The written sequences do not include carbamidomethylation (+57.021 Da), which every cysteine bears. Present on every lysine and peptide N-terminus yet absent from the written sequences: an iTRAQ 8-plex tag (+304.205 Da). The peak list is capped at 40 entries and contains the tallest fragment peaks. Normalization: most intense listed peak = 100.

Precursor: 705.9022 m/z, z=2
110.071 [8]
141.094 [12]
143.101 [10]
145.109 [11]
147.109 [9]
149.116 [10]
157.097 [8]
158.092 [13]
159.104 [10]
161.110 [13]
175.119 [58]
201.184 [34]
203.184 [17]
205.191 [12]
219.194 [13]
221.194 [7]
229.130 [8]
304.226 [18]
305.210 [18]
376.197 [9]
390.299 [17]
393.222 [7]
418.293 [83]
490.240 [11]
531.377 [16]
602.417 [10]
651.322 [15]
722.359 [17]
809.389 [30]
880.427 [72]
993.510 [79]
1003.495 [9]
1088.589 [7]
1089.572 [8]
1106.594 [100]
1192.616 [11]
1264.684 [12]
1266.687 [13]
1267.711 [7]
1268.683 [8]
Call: LIASAGSNFAR (0.99)
Modified residues: only the fixed ones; Formula: C55[13C]7H103N18[15N]O18; Calculated monoisotopic mass: 1409.7934 Da; Error: -2.5 ppm; Intensity explained: 56%; Backbone bonds with an ion: 7 of 10; From protein: leucine--tRNA ligase (PTTT1_LOCUS47273, A0A8J9XBW5); Protein positions: 730-740; Organism: Phaeodactylum tricornutum; Order taken from the database: G6-N8, F9-A10
Assigned peaks:
y1-NH3 158.092
y1 175.119
y2-NH3 229.130
tag ion 305.210
y3-NH3 376.197
a1 390.299
y3 393.222
b1 418.293
y4-NH3 490.240
b2 531.377
b3 602.417
y6 651.322
y7 722.359
y8 809.389
y9 880.427
y10 993.510

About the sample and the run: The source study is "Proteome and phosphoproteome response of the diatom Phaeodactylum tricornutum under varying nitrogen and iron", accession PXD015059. Species of origin: Phaeodactylum tricornutum. Conditions of this sample: material: cells. Protease used: trypsin. The mass spectrometer used for acquisition was LTQ Orbitrap Velos.